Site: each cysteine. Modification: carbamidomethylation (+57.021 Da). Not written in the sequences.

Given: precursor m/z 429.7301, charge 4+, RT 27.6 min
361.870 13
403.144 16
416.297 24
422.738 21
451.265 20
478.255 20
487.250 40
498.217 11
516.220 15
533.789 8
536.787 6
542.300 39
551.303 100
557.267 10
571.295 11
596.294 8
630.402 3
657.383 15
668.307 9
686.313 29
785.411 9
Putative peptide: SEGELVEAVDRDLRK
Estimated confidence: 0.90
Molecular formula: C71H122N22O27
Calculated mass: 1714.8850 Da
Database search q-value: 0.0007
Precursor neutral mass: 1714.891 Da
Residues the ladder does not order: S1-E4, L5-V6, E7-A8, V9-D12, L13-R14
Explained peaks: b4 = 403.144, y3 = 416.297, y7^2 = 451.265, b5-H2O = 498.217, y9-H2O^2 = 542.300, y9^2 = 551.303, y11^2 = 657.383, b14^2 = 785.411

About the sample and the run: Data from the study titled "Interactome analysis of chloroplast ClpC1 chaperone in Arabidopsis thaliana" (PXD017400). Organism(s): Arabidopsis thaliana. The sample: material: rosette leaf, StrepTactin affinity eluate. Cleavage enzyme: trypsin. For these measurements the instrument was Q Exactive.